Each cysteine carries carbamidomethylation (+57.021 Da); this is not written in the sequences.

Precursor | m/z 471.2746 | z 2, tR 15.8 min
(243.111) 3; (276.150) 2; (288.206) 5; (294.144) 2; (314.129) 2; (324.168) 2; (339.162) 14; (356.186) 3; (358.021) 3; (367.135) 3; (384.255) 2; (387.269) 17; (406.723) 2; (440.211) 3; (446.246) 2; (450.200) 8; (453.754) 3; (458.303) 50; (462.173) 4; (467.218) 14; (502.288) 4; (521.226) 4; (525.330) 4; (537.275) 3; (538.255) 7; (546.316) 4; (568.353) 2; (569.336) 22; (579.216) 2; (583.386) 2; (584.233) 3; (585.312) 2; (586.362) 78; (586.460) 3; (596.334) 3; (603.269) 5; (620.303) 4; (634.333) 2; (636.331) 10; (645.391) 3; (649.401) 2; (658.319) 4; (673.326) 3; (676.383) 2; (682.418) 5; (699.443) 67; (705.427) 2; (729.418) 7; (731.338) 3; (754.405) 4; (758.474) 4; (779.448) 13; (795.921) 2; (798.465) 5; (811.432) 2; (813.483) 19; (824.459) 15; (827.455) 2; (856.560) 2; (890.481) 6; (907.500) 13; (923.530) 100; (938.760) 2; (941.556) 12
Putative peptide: QNLQAVIR 0.99
Formula: C40H72N14O12 | Error: -11.4 ppm | Intensity explained: 52% | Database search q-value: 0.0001 | Protein match: Clathrin heavy chain (PDIGIT_LOCUS14676, A0A9W4XRF2) | Location: 686-693 | Observed mass: 940.535 Da | Order not fixed by the main ion series: I7-R8
Explained peaks: 586.362 is y5 | 699.443 is y6 | 458.303 is y4 | 569.336 is y5-NH3 | 813.483 is y7 | 387.269 is y3 | 467.218 is b4-NH3 | 339.162 is b3-NH3 | 636.331 is b6-H2O | 538.255 is b5-NH3 | 682.418 is y6-NH3 | 288.206 is y2 | 243.111 is b2 | 537.275 is b5-H2O | 356.186 is b3

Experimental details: The sample was sourced from Periconia digitata. Sample details: strain: Y3 (CNCM I-4278); material: mycelium. Digestion of the proteins employed trypsin. Instrument used: timsTOF Pro.